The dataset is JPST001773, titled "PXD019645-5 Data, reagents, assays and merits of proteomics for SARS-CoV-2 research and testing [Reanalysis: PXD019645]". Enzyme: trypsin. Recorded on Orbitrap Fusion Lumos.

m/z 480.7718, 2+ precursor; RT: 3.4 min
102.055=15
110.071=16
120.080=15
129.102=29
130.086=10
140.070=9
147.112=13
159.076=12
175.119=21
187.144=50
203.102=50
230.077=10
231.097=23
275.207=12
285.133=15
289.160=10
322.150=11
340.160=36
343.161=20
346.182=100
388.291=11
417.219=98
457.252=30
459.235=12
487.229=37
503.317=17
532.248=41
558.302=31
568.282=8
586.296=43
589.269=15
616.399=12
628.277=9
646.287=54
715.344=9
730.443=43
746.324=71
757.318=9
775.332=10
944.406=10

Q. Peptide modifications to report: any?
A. The answer is no.

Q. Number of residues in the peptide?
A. It has 8 residues.

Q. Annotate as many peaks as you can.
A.
  147.112 y1+ +K
  275.207 y2+ +K
  388.291 y3+ +I
  503.317 y4+ +D
  616.399 y5+ +I
  730.443 y6+ +N
  231.097 b2+ +TE
  129.102 y1-H2O+
  130.086 y1-NH3+
  203.102 a2+
  102.055 imm E

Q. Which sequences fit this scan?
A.
1. TENIDIKK (confident, 99%)